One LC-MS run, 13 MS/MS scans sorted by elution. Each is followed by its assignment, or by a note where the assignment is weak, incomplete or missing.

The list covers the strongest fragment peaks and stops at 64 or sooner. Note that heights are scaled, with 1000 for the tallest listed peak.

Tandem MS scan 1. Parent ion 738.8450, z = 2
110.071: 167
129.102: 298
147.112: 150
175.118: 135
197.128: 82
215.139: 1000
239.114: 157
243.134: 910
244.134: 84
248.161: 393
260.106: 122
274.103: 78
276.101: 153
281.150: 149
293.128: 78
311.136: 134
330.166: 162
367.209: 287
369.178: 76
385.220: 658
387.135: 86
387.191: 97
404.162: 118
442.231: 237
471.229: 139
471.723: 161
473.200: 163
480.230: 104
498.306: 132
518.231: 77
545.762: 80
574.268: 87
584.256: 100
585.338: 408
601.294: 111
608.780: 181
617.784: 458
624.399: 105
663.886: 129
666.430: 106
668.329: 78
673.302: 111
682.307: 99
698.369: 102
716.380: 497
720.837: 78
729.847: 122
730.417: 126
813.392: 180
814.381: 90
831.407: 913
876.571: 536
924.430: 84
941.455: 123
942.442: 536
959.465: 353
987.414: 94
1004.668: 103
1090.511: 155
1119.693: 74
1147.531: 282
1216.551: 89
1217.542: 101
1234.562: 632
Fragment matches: 147.112 y1 +K; 248.161 y2 +T; 385.220 y3 +H; 498.306 y4 +I; 585.338 y5 +S; 716.380 y6 +M; 831.407 y7 +N(deam); 959.465 y8 +Q; 480.230 y8^2; 1090.511 y9 +M; 545.762 y9^2; 1147.531 y10 +G; 574.268 y10^2; 1234.562 y11 +S; 617.784 y11^2; 682.307 y12^2 +E; 243.134 b2 +LE; 330.166 b3 +S; 387.191 b4 +G; 518.231 b5 +M; 129.102 y1-18; 367.209 y3-18; 698.369 y6-18; 813.392 y7-18; 814.381 y7-17; 941.455 y8-18; 942.442 y8-17; 471.229 y8-18^2; 471.723 y8-17^2; 1216.551 y11-18; 1217.542 y11-17; 608.780 y11-18^2; 673.302 y12-18^2; 369.178 b4-18; 215.139 a2; 729.847 precursor-18^2; 239.114 int(HT); 260.106 int(MQ); 274.103 int(ESG); 276.101 int(SGM); 404.162 int(SGMQ); 110.071 immonium H
Candidate: LESGMQN(deam)MSIHTK (very strong, 99%)
PTMs: deamidation on N7
Chemical formula: C60H101N17O22S2
Precursor error: +0.4 ppm
Matched intensity: 79%
Source protein: Keratin, type II cytoskeletal 8 (KRT8, P05787)

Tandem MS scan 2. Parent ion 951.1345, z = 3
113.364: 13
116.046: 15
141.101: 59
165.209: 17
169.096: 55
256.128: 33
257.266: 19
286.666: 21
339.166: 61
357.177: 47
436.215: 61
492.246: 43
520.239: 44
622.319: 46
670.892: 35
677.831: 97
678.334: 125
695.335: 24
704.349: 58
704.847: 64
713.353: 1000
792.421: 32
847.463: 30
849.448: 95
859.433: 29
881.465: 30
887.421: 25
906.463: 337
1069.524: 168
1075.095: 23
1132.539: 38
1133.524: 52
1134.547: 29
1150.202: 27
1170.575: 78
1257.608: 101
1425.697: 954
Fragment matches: nothing assigned
Candidate: none found

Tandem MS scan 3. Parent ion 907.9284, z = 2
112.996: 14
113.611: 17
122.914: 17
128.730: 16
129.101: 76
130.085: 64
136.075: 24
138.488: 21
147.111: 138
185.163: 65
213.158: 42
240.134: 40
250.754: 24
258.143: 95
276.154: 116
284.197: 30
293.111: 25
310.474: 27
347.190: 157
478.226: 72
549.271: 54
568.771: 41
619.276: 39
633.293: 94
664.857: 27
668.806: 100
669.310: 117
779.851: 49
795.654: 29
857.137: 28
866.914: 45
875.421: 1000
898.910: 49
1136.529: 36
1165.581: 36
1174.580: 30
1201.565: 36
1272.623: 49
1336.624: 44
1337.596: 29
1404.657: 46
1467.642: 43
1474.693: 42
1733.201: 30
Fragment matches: 147.111 y1 +K; 276.154 y2 +E; 347.190 y3 +A; 478.226 y4 +M; 549.271 y5 +A; 213.158 b2 +VL; 284.197 b3 +A; 1136.529 b9; 568.771 b9^2; 633.293 b10^2 +E; 1336.624 b11 +A; 668.806 b11^2; 1467.642 b12 +M; 129.101 y1-18; 130.085 y1-17; 258.143 y2-18; 619.276 y10-17^2; 1474.693 b13-64; 185.163 a2; 875.421 precursor-64^2; 898.910 precursor-17^2; 293.111 int(YE); 136.075 immonium Y; 669.310 b11^2 13C
Candidate: VLAEM(ox)REQYEAMAEK as its M+1 isotope (strong, 95%)
PTMs: oxidation on M5
Chemical formula: C76H124N20O27S2
Matched intensity: 81%
Source protein: Keratin, type I cytoskeletal 15 (KRT15, P19012)

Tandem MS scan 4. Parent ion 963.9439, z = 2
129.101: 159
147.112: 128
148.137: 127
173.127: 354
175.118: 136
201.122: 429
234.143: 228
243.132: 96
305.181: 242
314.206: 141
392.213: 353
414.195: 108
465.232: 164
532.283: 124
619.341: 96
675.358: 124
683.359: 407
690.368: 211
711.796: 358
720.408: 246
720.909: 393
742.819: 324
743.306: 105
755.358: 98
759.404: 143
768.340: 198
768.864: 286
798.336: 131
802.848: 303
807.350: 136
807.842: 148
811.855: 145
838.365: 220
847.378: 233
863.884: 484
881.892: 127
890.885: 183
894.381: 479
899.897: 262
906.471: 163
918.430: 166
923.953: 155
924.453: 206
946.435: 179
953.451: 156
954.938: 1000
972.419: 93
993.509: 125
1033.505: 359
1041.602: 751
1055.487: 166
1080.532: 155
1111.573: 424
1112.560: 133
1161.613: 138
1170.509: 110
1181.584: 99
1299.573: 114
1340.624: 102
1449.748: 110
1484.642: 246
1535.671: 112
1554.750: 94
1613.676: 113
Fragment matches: 147.112 y1 +K; 234.143 y2 +S; 305.181 y3 +A; 392.213 y4 +S; 619.341 y6 +NL; 1033.505 y9 +HYN; 1170.509 y10 +D(na); 1299.573 y11 +E; 1484.642 y13 +GQ; 742.819 y13^2; 1613.676 y14 +E; 807.350 y14^2; 863.884 y15^2 +L; 201.122 b2 +SL; 314.206 b3 +L; 894.381 b8; 711.796 b12^2; 1535.671 b13 +L; 768.340 b13^2; 811.855 b14^2 +S; 847.378 b15^2 +A; 890.885 b16^2 +S; 129.101 y1-18; 798.336 y14-18^2; 802.848 b14-18^2; 838.365 b15-18^2; 881.892 b16-18^2; 173.127 a2; 954.938 precursor-18^2; 243.132 int(LE)
Candidate: SLLEGQEDHYNNLSASK with a sodium ion in place of a proton (+21.982 Da) (unlocalised) (strong, 90%)
Source protein: Keratin, type I cytoskeletal 19 (KRT19, P08727)

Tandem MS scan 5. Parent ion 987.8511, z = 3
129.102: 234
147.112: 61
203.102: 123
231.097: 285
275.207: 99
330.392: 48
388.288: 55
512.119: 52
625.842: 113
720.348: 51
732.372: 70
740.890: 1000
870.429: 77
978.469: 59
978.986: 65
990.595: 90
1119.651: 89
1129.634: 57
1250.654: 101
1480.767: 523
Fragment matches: nothing assigned
Candidate: unknown

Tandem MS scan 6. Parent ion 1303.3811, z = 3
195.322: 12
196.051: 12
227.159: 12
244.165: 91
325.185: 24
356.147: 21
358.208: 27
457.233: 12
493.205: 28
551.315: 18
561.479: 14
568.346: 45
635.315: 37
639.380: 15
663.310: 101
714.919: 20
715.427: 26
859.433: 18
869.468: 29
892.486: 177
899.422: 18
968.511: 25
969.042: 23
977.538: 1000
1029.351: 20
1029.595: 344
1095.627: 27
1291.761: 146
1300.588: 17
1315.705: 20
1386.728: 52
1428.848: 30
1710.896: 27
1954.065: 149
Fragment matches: nothing assigned
Candidate: no reliable match

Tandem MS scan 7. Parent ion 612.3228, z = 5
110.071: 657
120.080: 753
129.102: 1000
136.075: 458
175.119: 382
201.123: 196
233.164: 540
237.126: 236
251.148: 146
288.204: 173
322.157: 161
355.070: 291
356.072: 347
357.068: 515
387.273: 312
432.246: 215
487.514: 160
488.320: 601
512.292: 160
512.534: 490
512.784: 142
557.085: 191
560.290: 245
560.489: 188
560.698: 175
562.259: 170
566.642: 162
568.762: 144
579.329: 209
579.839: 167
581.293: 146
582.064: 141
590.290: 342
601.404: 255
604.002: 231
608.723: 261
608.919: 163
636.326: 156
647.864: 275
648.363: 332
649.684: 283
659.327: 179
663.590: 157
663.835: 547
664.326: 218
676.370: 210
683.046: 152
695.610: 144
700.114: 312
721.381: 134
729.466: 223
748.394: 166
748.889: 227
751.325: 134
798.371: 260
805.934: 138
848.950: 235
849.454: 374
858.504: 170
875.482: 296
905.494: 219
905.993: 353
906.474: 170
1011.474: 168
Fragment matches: 175.119 y1 +R; 288.204 y2 +I; 387.273 y3 +V; 488.320 y4 +T; 601.404 y5 +L; 729.466 y6 +Q; 858.504 y7 +E; 579.329 y10^2 +GNK; 647.864 y11^2 +H; 432.246 y11^3; 748.889 y13^2 +SD; 848.950 y15^2 +SL; 905.494 y16^2 +L; 604.002 y16^3; 649.684 y17^3 +H; 1011.474 b8; 233.164 a2; 608.723 precursor-17^5; 110.071 immonium H; 120.080 immonium F; 136.075 immonium Y; 608.919 precursor-17^5 13C; 648.363 y11^2 13C; 849.454 y15^2 13C; 905.993 y16^2 13C
Candidate: FLKQDTYDVHLSLSDHGNKEQLTVIR as its M+1 isotope (very strong, 99%)
PTMs: none
Chemical formula: C135H214N38O43
Matched intensity: 46%
Source protein: Cadherin-3 (CDH3, P22223)

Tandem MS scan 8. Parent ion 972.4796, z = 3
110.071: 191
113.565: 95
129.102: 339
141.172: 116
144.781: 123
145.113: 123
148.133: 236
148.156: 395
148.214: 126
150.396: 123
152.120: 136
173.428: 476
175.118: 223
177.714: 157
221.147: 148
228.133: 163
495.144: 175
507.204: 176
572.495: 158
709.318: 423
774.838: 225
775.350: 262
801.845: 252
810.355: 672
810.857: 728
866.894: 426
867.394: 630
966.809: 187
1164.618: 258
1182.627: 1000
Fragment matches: 175.118 y1 +R; 1182.627 y12; 709.318 b13^2; 774.838 b14^2 +M; 810.355 b15^2 +A; 866.894 b16^2 +I; 1164.618 y12-18; 801.845 b15-17^2; 110.071 immonium H; 810.857 b15^2 13C; 867.394 b16^2 13C
Candidate: KETGFVESAESDHMAIPGGNQSVLAPSR as its M+1 isotope (weak, 60%); alternatively anything else (weak, 40%)

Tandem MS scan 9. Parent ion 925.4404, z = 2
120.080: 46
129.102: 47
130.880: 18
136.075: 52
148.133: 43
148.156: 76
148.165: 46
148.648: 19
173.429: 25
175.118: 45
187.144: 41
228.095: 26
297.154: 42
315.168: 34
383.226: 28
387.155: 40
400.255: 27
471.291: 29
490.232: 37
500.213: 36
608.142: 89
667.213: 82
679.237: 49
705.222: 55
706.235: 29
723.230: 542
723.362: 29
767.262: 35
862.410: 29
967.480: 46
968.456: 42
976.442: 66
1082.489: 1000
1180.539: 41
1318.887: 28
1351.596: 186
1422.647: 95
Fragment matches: 175.118 y1 +R; 490.232 y6; 862.410 y10; 976.442 y12 +GG; 1180.539 y14 +GF; 1351.596 y17 +GGG; 1422.647 y18 +A; 315.168 b4; 297.154 b4-18; 120.080 immonium F
Candidate: GGSLLAGGGGFGGGS(fo)LSGGGGSR (very weak, 20%); alternatively GGSLLAGGGGFGGGSLS(fo)GGGGSR (very weak, 20%); alternatively anything else (weak, 60%)
The fragments leave the site open.

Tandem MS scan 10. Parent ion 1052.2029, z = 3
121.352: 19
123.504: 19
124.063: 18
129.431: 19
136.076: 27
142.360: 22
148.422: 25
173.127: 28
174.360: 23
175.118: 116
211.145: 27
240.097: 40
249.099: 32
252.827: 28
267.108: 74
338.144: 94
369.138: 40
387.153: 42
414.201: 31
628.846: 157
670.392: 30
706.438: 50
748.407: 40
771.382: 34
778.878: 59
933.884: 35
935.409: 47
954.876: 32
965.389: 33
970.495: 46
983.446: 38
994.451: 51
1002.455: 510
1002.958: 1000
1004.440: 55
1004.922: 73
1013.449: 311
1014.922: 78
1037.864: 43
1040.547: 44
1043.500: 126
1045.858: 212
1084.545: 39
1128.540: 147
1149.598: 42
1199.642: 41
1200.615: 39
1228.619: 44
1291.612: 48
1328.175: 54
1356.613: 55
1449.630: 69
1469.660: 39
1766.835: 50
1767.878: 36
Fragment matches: 175.118 y1 +R; 628.846 y11^2; 1199.642 y21^2; 387.153 b3 +EQE; 970.495 b8; 240.097 b2-18; 369.138 b3-18; 1045.858 precursor-18^3
Candidate: EQELQQTLQQEQSVLDQLRGEAEAARR as its M+1 isotope (weak, 45%); alternatively anything else (weak, 55%)

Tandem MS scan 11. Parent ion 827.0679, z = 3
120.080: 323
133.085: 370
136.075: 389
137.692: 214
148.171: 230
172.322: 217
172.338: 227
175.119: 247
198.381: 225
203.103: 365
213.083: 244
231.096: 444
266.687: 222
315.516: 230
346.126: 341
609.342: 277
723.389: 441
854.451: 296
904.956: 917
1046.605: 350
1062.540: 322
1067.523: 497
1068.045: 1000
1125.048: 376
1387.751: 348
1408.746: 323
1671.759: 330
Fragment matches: 175.119 y1 +R; 609.342 y5; 723.389 y6 +N; 1046.605 y9 +PLI; 904.956 y15^2; 1067.523 y18^2 +PDL; 1125.048 y19^2 +D; 231.096 b2 +TE; 346.126 b3 +D; 213.083 b2-18; 203.103 a2; 120.080 immonium F; 136.075 immonium Y
Candidate: TEDPDLPAFYFDPLINPISHR + a sodium ion in place of a proton (+21.982 Da) (site open) (weak, 40%); alternatively anything else (weak, 60%)

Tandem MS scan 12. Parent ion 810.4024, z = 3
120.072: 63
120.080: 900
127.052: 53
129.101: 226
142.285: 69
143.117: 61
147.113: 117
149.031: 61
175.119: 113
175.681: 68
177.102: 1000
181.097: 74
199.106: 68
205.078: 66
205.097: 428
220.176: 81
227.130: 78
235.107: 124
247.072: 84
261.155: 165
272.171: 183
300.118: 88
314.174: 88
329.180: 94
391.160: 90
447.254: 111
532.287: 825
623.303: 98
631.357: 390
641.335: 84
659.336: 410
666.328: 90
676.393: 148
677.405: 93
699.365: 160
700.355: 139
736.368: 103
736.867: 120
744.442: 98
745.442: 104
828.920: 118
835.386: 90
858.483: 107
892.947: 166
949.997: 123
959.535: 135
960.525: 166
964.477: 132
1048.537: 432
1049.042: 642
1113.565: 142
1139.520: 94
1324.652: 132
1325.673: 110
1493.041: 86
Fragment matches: 147.113 y1 +K; 261.155 y2 +N; 447.254 y4 +SV; 659.336 y6 +PD; 1139.520 y10; 1324.652 y12 +GK; 736.368 y13^2 +F; 892.947 y16^2 +EAL; 1048.537 y19^2 +PTL; 699.365 y19^3; 205.097 b2 +GF; 129.101 y1-18; 177.102 a2; 181.097 int(PT-18); 199.106 int(PT); 300.118 int(PDS); 120.080 immonium F; 736.867 y13^2 13C; 1049.042 y19^2 13C
Candidate: GFEPTLEALFGKQ(deam)GFFPDSVNK (strong, 85%); alternatively anything else (very weak, 15%)
PTMs: deamidation on Q13
Chemical formula: C114H165N25O34
Precursor error: -4.0 ppm
Matched intensity: 54%
Source protein: Apolipoprotein B-100 (APOB, P04114)

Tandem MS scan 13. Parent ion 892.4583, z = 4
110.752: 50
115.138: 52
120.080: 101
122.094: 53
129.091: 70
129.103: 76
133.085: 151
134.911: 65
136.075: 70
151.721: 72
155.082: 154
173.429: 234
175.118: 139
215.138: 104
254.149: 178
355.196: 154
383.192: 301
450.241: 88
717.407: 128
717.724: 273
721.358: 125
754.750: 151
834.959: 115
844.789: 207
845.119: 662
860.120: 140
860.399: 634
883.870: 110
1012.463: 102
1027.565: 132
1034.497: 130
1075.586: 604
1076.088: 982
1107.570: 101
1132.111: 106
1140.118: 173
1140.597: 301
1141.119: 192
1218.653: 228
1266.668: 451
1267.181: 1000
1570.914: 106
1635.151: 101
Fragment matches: 175.118 y1 +R; 450.241 y3 +FQ; 834.959 y13^2; 1075.586 y18^2; 1140.118 y19^2 +E; 1266.668 y22^2 +PGV; 844.789 y22^3; 215.138 b2 +IT; 1034.497 b10; 254.149 int(PGV); 383.192 int(PGVE); 120.080 immonium F; 845.119 y22^3 13C; 1076.088 y18^2 13C; 1267.181 y22^2 13C
Candidate: ITFTGEADQAPGVEPGDIVLLLQEKEHEVFQR as its M+1 isotope (very weak, 20%); alternatively ITFTGEADQAPGVEPGDIVLLLQ(deam)EKEHEVFQR (very weak, 15%); alternatively anything else (moderate, 65%)
Either deamidation, or the instrument picked a heavier isotope.

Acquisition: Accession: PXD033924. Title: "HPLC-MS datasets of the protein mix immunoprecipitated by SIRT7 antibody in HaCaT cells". The sample derives from Homo sapiens. Enzyme used for proteolysis: trypsin. Instrument and fragmentation method: Orbitrap Fusion, HCD.